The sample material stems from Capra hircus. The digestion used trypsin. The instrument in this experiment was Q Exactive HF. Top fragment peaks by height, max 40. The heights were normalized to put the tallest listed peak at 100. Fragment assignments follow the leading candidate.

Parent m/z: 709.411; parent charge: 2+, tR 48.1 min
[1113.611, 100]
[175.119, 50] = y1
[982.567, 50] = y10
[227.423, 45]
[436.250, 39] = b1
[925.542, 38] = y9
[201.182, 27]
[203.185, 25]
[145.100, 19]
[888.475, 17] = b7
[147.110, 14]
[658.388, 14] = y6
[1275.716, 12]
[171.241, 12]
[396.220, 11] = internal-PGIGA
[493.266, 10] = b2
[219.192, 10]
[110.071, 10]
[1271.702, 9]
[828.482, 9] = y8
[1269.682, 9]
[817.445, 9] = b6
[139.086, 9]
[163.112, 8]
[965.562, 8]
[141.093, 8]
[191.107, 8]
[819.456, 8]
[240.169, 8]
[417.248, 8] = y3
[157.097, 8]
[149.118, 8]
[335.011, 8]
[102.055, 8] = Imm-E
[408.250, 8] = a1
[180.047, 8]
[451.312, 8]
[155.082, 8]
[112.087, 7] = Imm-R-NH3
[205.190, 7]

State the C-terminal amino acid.
Arginine, symbol R.

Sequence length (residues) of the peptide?
The peptide is 11 residues long.

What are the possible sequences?
[iTRAQ8plex]-MGPGIGAILER
Match confidence: 99%

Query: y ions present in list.
y1, y3, y6, y8, y9 and y10.